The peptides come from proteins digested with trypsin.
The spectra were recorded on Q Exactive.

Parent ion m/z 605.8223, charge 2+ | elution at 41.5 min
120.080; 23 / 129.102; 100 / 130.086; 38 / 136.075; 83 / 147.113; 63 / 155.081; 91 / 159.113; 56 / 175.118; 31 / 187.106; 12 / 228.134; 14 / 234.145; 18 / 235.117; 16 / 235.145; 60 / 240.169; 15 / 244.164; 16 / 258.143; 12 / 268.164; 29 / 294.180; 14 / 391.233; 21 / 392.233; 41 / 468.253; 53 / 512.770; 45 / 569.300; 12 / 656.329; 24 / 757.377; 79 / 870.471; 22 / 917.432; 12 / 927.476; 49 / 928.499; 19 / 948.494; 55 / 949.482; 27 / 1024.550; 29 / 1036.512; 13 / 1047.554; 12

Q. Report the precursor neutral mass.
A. 1209.630 Da, from (m/z − 1.00728) × 2.

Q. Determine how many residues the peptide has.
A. 12 residues in total.

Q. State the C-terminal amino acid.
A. K, that is, lysine.

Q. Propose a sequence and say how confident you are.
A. SVPGITSTPHSK, probability 99%

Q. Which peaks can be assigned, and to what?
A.
129.10 y1-H2O
130.09 y1-NH3
147.11 y1
155.08 internal PG
159.11 a2
187.11 b2
234.15 y2
235.12 internal PH
268.16 internal PGI
468.25 y4
512.77 y10^2
569.30 y5
656.33 y6
757.38 y7
870.47 y8
927.48 y9
1024.55 y10

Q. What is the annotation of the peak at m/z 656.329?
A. That's y6 at m/z 656.329, in other words the last 6 residues (STPHSK), charge 1+.

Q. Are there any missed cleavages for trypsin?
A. None present.

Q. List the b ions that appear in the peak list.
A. b2.

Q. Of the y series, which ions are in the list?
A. y1, y2, y4, y5, y6, y7, y8, y9 and y10.